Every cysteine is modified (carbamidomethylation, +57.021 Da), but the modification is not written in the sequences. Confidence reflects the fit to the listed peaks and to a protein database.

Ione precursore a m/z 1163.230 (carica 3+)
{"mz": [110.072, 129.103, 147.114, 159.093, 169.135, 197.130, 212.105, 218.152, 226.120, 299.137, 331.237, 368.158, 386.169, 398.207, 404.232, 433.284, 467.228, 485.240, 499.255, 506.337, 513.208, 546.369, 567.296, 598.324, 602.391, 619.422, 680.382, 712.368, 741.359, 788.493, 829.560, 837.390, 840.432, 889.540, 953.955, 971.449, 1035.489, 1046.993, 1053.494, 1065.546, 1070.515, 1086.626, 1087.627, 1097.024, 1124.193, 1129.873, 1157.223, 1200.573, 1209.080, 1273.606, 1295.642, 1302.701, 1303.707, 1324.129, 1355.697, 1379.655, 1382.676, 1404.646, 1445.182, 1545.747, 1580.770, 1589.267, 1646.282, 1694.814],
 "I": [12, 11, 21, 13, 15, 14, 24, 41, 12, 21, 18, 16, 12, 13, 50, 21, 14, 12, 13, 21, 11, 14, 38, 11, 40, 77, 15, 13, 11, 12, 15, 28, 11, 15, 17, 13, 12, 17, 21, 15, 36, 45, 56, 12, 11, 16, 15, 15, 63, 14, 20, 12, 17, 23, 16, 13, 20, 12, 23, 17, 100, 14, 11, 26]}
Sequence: VPNSSLNQTEPQVSSSHNPTSTEEQQLYWAK as its M+1 isotope
Certainty: 0.99
Modified residues: none
Formula: C149H228N42O55
Theoretical neutral mass: 3485.6335 Da
Share of listed intensity explained: 62%
Backbone bonds with an ion: 20 of 30
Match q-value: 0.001
Residues the ladder does not order: N3-S4, P11-Q12, S14-H17, P19-T20, S21-E23, E24-Q26
Fragment ions: y13 at 1580.770, y21²⁺ at 1209.080, y3 at 404.232, y2 at 218.152, y4 at 567.296, b10 at 1070.515, y14 at 1694.814, int PN at 212.105, y25²⁺ at 1445.182, y23²⁺ at 1324.129, b10-NH3 at 1053.494, y1 at 147.114, int PNS at 299.137, y11 at 1382.676, b12 at 1295.642, b18²⁺ at 953.955, y18²⁺ at 1046.993, y30³⁺ at 1129.873, int EQQ-H2O at 368.158, y5 at 680.382, y21-NH3²⁺ at 1200.573, y8 at 1065.546, precursor-NH3³⁺ at 1157.223, a2 at 169.135, b5-H2O at 467.228, b2 at 197.130, y22²⁺ at 1273.606, b7 at 712.368, W immonium at 159.093, b4 at 398.207, y24-NH3²⁺ at 1379.655, int EQQL at 499.255, int EQQ at 386.169, int PQ at 226.120, b5 at 485.240, H immonium at 110.072, y1-H2O at 129.103, b8 at 840.432, b6 at 598.324

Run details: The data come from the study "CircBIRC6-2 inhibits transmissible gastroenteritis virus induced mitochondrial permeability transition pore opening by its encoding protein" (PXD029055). The sample comes from Sus scrofa domesticus. Conditions of this sample: strain: IPEC-J2; material: cells; genotype: overexpression of Flag-BIRC6-236aa; treatment: TGEV infection; dose: 1 MOI; time: 12 h after infection. Enzyme used for proteolysis: trypsin. Setup: Orbitrap Fusion Lumos, HCD.